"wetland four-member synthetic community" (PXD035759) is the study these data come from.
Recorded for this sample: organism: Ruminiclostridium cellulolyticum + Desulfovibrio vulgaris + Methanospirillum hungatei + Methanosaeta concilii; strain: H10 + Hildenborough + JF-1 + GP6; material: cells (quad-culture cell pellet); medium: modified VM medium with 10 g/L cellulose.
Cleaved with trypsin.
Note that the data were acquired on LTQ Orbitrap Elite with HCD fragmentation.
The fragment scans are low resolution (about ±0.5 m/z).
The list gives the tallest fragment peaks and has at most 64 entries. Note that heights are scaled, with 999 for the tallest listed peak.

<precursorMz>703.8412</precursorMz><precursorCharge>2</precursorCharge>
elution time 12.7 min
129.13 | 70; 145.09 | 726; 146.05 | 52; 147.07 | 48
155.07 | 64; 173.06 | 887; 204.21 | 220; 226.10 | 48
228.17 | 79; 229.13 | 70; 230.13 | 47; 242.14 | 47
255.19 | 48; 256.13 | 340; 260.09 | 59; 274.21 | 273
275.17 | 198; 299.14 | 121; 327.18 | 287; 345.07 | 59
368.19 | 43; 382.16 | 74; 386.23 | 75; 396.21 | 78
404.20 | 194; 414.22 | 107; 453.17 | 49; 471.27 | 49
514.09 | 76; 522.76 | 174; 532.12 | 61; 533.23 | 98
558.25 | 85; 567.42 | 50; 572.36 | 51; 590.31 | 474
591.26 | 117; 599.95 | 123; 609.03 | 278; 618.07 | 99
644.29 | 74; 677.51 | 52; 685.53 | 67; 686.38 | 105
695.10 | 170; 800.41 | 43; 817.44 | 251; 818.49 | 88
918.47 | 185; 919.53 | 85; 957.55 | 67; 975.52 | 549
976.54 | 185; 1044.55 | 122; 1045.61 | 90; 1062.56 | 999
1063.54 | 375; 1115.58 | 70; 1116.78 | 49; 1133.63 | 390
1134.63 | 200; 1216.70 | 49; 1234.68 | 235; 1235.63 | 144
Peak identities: 204.21 is y2, 275.17 is y3, 404.20 is y4, 533.23 is y5, 918.47 is y9, 975.52 is y10, 1062.56 is y11, 1133.63 is y12, 567.42 is y12 2+, 1234.68 is y13, 618.07 is y13 2+, 173.06 is b2, 274.21 is b3, 345.07 is b4, 129.13 is y1-H2O, 386.23 is y4-H2O, 957.55 is y10-H2O, 1044.55 is y11-H2O, 522.76 is y11-H2O 2+, 1216.70 is y13-H2O, 609.03 is y13-H2O 2+, 644.29 is y14-H2O 2+, 155.07 is b2-H2O, 256.13 is b3-H2O, 327.18 is b4-H2O, 414.22 is b5-H2O, 471.27 is b6-H2O, 145.09 is a2, 590.31 is y6 or b7, 686.38 is b8-H2O or y7-NH3, 817.44 is y8 or b9, 695.10 is parent-H2O 2+, 919.53 is y9 iso1, 976.54 is y10 iso1, 1045.61 is y11-H2O iso1, 1063.54 is y11 iso1, 1134.63 is y12 iso1, 1235.63 is y13 iso1
Plausible peptides:
- TATASGTNLGEEAGK	confident, 99%
Mods: none
Calculated mass: 1405.6685 Da
Intensity explained: 84%
Organism: Ruminiclostridium cellulolyticum
Order not fixed by the main ion series: T1-A2, T7-G10, G14-K15